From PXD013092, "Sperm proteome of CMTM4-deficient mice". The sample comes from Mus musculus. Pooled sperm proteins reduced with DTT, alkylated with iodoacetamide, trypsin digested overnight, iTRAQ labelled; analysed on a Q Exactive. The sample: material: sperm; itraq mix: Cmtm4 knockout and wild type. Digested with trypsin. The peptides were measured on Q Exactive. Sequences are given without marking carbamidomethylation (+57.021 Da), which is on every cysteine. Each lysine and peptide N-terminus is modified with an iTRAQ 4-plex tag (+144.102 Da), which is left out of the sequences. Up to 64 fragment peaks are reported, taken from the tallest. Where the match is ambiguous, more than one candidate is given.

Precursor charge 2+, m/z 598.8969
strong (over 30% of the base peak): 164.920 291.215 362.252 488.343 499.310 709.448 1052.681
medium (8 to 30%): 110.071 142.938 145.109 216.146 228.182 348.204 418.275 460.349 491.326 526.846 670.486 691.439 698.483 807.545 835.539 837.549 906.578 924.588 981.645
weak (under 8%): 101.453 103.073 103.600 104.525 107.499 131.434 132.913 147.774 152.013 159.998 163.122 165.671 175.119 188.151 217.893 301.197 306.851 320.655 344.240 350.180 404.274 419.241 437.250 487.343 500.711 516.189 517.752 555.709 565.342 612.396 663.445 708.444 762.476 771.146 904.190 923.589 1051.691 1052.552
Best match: AKPLHAK (0.99)
Monoisotopic mass: 1195.7766 Da
Precursor mass error: +2.2 ppm
Cleavages seen: 6 of 6
Source protein: Protein SPATA31F3 (Spata31f3, Q80YD3)
Position in protein: 362-368
Taxon: Mus musculus
Stretches of unproven order: none
Ion assignments: {"110.07": "H immonium", "145.11": "intact tag", "188.15": "a1", "216.15": "b1", "291.22": "y1", "344.24": "y2-H2O", "348.20": "internal PLH", "362.25": "y2", "418.28": "b5++", "419.24": "internal PLHA", "460.35": "a2", "488.34": "b2", "491.33": "y6++", "499.31": "y3", "612.40": "y4", "670.49": "a4", "698.48": "b4", "709.45": "y5", "807.55": "a5", "835.54": "b5", "906.58": "b6", "981.65": "y6"}